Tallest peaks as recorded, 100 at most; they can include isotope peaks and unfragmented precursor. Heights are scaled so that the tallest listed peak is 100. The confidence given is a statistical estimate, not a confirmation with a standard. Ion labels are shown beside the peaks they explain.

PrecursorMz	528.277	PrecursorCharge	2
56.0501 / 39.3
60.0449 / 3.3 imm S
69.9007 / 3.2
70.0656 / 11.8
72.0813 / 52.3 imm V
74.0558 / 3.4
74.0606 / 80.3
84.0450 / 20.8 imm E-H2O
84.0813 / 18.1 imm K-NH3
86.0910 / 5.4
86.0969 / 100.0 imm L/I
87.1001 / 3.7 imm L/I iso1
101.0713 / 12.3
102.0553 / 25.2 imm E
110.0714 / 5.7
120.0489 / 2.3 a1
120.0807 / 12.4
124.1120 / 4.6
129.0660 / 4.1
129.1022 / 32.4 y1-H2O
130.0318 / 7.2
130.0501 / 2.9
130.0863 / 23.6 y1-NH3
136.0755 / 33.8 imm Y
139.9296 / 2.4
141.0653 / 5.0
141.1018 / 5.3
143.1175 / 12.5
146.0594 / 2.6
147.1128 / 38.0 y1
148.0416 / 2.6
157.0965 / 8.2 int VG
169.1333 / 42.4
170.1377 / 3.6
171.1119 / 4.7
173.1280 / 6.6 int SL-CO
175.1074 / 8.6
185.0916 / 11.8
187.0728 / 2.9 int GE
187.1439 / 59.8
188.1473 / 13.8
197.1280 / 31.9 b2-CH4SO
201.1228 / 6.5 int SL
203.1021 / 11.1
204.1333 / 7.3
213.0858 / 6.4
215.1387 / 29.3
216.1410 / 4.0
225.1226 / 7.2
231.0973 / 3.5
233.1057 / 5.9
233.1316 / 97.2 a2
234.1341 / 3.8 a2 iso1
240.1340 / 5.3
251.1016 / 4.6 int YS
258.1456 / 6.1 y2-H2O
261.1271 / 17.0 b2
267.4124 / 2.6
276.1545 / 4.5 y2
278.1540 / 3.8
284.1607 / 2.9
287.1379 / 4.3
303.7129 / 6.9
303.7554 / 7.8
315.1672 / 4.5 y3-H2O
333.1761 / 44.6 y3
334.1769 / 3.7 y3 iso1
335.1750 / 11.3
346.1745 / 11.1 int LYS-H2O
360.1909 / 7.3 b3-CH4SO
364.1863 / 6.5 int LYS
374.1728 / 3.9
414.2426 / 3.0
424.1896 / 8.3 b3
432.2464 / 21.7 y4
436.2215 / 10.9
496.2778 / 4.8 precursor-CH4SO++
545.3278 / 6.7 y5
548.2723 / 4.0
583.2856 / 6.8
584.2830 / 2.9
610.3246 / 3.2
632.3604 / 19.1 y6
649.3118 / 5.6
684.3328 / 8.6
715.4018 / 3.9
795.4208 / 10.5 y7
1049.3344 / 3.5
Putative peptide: M[+15.9949]LYSLVGEK
ID confidence: secure
Calculated mass: 1054.5369 Da; Intensity explained: 56%; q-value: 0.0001; Residues the ladder does not order: M1-L2

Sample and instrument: The sample is from Fructobacillus tropaeoli. Sample details: strain: CRL 2034; material: cell-free extract; medium: MRSf; time: 24 h growth; extract: size-exclusion chromatography selenium peak fraction, trypsin digest. Proteolytic enzyme: trypsin. Spectra were acquired by HCD fragmentation; the instrument was Q Exactive HF.